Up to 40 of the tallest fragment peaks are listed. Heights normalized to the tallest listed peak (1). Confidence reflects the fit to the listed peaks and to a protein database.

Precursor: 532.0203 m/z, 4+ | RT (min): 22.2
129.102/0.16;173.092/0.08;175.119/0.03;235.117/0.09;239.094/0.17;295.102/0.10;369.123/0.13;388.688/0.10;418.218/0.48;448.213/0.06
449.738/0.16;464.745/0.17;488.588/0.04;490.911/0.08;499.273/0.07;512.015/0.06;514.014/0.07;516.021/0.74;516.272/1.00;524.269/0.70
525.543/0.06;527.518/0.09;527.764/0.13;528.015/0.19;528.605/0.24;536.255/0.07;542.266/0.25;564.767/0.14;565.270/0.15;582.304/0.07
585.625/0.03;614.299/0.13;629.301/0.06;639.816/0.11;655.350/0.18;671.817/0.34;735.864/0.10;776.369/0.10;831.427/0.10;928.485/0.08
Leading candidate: RQQELKDVGHRDQM[Oxidation]AAAR
Chance of being right: 0.90
Mods: oxidation on M14 | Chemical formula: C85H145N33O29S | Error: -4.0 ppm | Share of listed intensity explained: 61% | Backbone bonds with an ion: 7 of 17 | Protein: Catenin alpha-1 (CTNNA1, P35221) | Location: 194-211 | Observed mass: 2124.052 Da | Residues whose order the peaks leave open: R1-E4, H10-A17
Interpreted peaks: precursor-CH4SO++++ M+1 at 516.272, precursor-CH4SO++++ at 516.021, y12++ at 671.817, b4 at 542.266, y14+++ at 528.605, precursor-NH3++++ M+1 at 528.015, b5 at 655.350, b7++ at 449.738, y10++ M+1 at 565.270, y10++ at 564.767, precursor-NH3++++ at 527.764, y11++ at 614.299, y12-CH4SO++ at 639.816, y13++ at 735.864, precursor-H2O++++ at 527.518, y13+++ at 490.911, y9++ at 536.255, b8++ at 499.273, y11-CH4SO++ at 582.304, y12+++ at 448.213, y1 at 175.119

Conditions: This sample is of Homo sapiens origin. Digested with trypsin. The method of fragmentation was HCD.